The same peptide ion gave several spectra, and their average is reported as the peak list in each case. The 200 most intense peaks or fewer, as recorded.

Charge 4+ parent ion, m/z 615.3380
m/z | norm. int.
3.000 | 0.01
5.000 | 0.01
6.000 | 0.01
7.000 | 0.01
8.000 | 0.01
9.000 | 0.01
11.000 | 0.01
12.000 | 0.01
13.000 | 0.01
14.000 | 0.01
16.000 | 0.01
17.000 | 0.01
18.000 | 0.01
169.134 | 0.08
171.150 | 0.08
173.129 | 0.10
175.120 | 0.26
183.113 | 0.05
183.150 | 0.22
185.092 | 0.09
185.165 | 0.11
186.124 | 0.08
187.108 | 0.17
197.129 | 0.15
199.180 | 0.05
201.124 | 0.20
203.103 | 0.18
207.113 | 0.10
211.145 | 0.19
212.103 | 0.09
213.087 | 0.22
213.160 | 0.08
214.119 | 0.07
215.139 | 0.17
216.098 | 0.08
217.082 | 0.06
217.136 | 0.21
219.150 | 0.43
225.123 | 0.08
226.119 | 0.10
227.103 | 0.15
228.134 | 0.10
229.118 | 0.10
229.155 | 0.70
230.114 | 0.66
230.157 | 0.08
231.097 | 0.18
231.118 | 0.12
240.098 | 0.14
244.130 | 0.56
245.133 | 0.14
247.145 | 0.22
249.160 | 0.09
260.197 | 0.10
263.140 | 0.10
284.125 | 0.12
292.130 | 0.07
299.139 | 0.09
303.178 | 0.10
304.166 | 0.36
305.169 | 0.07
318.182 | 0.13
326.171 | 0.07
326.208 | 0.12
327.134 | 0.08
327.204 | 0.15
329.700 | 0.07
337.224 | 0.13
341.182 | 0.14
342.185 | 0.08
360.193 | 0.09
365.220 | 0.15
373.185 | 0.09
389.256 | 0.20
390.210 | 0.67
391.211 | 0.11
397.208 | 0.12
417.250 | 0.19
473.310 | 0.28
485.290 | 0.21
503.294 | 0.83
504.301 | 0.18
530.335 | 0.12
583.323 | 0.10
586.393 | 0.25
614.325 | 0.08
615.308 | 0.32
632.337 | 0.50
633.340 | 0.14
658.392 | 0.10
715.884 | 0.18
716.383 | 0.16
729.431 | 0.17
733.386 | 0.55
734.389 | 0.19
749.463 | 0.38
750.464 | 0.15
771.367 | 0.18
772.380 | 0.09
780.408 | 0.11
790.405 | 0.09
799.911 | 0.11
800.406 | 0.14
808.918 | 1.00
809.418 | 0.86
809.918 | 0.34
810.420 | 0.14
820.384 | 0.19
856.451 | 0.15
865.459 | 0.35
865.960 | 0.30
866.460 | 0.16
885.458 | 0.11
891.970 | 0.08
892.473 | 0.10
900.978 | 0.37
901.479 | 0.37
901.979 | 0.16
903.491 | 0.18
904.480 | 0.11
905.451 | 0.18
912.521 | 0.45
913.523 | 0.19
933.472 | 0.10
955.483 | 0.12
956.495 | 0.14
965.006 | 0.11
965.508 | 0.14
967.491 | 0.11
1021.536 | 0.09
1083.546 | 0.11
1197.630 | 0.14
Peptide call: VFGILQALGEEREIGITELSQR
ID confidence: almost certain
Competing matches: none found
Formula: C108H180N30O35; Share of listed intensity explained: 56%; Bonds covered: 16 of 21; Protein match: HTH-type transcriptional regulator KdgR (kdgR, P76268); Protein positions: 19-40; Organism: Escherichia coli; Order not shown by the fragments: V1-F2, E11-I14, G15-I16
Peak identities: 175.120 y1, 303.178 y2, 390.210 y3, 503.294 y4, 632.337 y5, 733.386 y6, 903.491 y8, 715.884 y12++, 780.408 y13++, 808.918 y14++, 865.459 y15++, 900.978 y16++, 965.006 y17++, 247.145 b2, 304.166 b3, 417.250 b4, 530.335 b5, 658.392 b6, 729.431 b7, 373.185 y3-NH3, 485.290 y4-H2O, 799.911 y14-H2O++, 800.406 y14-NH3++, 856.451 y15-H2O++, 891.970 y16-H2O++, 956.495 y17-NH3++, 219.150 a2, 389.256 a4, 173.129 internal LS-CO, 183.113 internal LS-H2O, 197.129 internal IT-H2O, 201.124 internal LS, 203.103 internal TE-CO, 213.087 internal TE-H2O, 215.139 internal IT, 216.098 internal SQ, 231.097 internal TE, 318.182 internal FGI, 305.169 b3 M+1, 391.211 y3 M+1, 504.301 y4 M+1, 633.340 y5 M+1, 716.383 y12++ M+1, 734.389 y6 M+1, 809.418 y14++ M+1, 809.918 y14++ M+2, 810.420 y14++ M+3, 865.960 y15++ M+1, 866.460 y15++ M+2, 892.473 y16-H2O++ M+1, 901.479 y16++ M+1, 901.979 y16++ M+2, 904.480 y8 M+1, 965.508 y17++ M+1

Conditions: Sampled organism(s): Escherichia coli. The spectra were recorded with HCD fragmentation.